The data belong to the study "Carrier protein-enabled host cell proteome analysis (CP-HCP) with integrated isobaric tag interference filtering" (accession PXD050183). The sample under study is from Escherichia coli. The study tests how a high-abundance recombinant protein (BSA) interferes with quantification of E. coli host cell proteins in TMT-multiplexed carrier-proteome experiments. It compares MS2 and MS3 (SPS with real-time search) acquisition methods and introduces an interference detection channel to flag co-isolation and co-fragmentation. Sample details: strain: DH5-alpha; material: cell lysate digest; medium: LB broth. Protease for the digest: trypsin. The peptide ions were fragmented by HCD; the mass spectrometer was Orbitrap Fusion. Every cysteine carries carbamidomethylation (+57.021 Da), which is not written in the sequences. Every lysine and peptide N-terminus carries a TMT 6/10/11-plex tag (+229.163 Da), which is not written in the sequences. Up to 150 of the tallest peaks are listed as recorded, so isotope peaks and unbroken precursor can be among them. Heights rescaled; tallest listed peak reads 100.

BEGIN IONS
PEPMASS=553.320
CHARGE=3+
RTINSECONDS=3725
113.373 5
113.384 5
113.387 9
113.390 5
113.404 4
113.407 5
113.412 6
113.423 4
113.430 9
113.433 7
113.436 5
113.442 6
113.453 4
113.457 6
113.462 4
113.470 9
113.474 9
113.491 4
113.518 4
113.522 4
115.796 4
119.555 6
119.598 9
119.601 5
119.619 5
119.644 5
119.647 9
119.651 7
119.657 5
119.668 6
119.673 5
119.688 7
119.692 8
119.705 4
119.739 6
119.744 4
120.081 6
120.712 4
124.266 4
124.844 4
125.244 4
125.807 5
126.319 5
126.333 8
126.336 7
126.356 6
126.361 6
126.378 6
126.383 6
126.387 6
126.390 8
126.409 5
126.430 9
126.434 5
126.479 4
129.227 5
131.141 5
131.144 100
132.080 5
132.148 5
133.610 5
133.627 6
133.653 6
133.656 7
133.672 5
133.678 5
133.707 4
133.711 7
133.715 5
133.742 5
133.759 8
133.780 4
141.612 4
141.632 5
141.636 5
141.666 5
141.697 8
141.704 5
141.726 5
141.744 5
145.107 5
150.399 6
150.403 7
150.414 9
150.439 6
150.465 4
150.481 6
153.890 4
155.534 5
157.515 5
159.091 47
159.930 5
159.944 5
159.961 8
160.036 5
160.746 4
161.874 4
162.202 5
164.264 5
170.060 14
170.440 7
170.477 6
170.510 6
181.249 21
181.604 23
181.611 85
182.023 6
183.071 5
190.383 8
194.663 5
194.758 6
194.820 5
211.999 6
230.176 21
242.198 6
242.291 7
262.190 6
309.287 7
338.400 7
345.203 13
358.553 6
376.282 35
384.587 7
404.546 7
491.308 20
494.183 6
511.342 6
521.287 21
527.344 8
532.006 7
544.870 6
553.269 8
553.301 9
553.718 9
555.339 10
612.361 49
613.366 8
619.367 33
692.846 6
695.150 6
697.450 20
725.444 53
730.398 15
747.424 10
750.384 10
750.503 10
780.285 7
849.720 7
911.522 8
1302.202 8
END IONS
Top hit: DPLGLWQQDK
Certainty: confident, 99%
Chemical formula: C70[13C]8H122N16[15N]2O21
Calculated monoisotopic mass: 1656.9241 Da
Cleavages seen: 8 of 9
From protein: 2-oxoglutarate dehydrogenase E1 component (sucA, P0AFG5)
Residues: 110-119
Neutral mass: 1656.938 Da
Termini: one end was not made by the enzyme
Matched peaks:
- reporter, 131.141
- reporter, 131.144
- reporter isotope, 132.148
- immonium W, 159.091
- b1, 345.203
- y1, 376.282
- y2, 491.308
- a3, 527.344
- b3, 555.339
- b4, 612.361
- b4 isotope, 613.366
- y3, 619.367
- a5, 697.450
- b5, 725.444
- y4-NH3, 730.398
- y4, 747.424
- b6, 911.522